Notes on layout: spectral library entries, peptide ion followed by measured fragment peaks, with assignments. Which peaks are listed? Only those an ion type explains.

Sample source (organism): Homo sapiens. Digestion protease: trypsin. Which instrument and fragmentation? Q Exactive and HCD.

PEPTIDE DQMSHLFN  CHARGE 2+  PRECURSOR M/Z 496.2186
84.045	5	immonium Q-17
86.097	23	immonium L/I
87.056	11	immonium N
88.040	26	a1
101.071	2	immonium Q
104.053	3	immonium M
110.072	13	immonium H
115.051	3	y1-18
116.034	2	y1-17
120.081	32	immonium F
133.061	100	y1
216.098	4	a2
223.156	3	int(HL-28)
225.098	11	int(SH)
226.082	7	b2-18
227.066	13	b2-17
233.165	3	int(LF-28)
244.093	25	b2
251.150	7	int(HL)
261.160	4	int(LF)
263.102	5	y2-17
280.130	6	y2
338.129	6	int(MSH-18)
338.182	13	int(SHL)
356.139	20	int(MSH)
469.223	11	int(MSHL)
530.275	2	y4
571.227	2	a5
581.206	3	b5-18
582.195	2	b5-17
599.221	5	b5
617.302	4	y5
712.306	3	b6
748.343	3	y6
Match probability: 99%

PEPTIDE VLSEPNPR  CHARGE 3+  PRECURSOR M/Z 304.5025
70.066	77	immonium P
72.081	69	immonium V
84.045	9	immonium E-18
86.097	100	immonium L/I
87.056	22	immonium N
102.055	4	immonium E
112.088	3	immonium R-17
136.590	7	y2(2+)
158.092	4	y1-17
173.129	4	int(LS-28)
175.119	33	y1
185.165	16	a2
201.124	4	int(LS)
212.103	6	int(PN)
213.160	10	b2
255.145	6	y2-17
272.172	55	y2
282.180	5	b3-18
300.191	5	b3
386.215	4	y3
411.220	8	b4-18
483.267	4	y4
Match probability: 98%